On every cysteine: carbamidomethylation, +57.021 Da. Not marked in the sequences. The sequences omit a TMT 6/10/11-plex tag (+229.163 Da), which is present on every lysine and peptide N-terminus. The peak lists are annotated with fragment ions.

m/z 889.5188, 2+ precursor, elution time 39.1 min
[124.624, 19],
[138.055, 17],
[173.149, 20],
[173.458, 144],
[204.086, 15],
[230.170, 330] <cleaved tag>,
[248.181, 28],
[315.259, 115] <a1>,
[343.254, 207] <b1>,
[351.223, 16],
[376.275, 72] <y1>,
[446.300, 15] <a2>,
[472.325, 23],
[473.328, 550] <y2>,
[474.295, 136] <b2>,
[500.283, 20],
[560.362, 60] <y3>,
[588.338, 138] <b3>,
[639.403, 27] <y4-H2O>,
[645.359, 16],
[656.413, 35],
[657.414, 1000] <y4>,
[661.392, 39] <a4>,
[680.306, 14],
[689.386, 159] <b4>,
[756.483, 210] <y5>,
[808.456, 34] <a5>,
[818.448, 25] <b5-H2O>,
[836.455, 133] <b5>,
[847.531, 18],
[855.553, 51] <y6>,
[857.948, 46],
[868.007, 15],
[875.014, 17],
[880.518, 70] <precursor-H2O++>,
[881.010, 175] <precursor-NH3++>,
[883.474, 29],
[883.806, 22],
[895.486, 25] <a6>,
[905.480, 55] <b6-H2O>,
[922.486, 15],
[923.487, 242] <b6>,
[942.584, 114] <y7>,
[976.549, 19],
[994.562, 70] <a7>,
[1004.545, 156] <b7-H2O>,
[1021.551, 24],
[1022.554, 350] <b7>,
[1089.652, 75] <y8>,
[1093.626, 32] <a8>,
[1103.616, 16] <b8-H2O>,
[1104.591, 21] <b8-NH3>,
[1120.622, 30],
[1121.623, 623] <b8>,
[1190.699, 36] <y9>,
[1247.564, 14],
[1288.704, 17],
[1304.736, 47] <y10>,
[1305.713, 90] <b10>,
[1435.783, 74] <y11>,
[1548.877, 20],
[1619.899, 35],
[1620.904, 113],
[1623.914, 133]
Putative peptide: IMNTFSVVPSPK
Confidence in the match: very strong
Molecular formula: C76[13C]8H138N16[15N]2O21S
Theoretical neutral mass: 1777.0214 Da
Share of listed intensity explained: 86%
Backbone bonds with an ion: 11 of 11
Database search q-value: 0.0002
Order not fixed by the main ion series: none

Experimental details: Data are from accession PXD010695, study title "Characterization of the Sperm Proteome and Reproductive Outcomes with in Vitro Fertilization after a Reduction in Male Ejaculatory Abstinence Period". The sample was prepared from Homo sapiens. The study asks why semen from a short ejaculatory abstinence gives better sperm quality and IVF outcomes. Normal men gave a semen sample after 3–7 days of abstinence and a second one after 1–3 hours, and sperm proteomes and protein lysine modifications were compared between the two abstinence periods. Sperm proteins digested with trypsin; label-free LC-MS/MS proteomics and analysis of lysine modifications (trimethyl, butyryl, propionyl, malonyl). The sample: material: sperm from semen; clinical group: normal. Enzyme: trypsin. For these measurements the instrument was Orbitrap Fusion and fragmentation was done by HCD.